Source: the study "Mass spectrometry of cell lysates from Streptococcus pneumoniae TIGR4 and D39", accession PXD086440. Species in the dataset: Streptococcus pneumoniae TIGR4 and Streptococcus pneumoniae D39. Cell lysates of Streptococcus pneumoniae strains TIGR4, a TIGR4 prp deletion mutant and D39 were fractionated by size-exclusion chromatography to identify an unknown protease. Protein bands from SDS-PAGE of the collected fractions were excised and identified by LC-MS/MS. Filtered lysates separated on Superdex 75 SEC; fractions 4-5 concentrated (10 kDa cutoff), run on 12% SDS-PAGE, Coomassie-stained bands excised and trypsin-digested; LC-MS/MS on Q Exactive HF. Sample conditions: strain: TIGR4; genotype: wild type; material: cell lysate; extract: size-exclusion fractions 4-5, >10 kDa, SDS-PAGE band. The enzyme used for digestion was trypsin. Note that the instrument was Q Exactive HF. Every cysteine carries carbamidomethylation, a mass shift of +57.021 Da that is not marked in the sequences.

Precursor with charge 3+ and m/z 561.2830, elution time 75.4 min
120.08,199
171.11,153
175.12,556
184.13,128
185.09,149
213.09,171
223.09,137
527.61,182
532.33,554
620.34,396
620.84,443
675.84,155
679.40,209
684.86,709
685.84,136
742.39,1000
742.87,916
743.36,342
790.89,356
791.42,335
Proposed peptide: TPDEFREQFPFIR (99%)
PTMs: none; Theoretical neutral mass: 1680.8260 Da; Mass error: +0.7 ppm; Backbone bonds with an ion: 5 of 12; Protein match: DNA polymerase I (polA, P59199); Location: 85-97; Residues the ladder does not order: T1-D3, F5-Q8, P10-I12
Fragment assignments:
120.08: F immonium
171.11: a(2)
175.12: y(1)
185.09: PD-28 internal
213.09: PD internal
532.33: y(4)
620.34: y(9)^2
679.40: y(5)
684.86: y(10)^2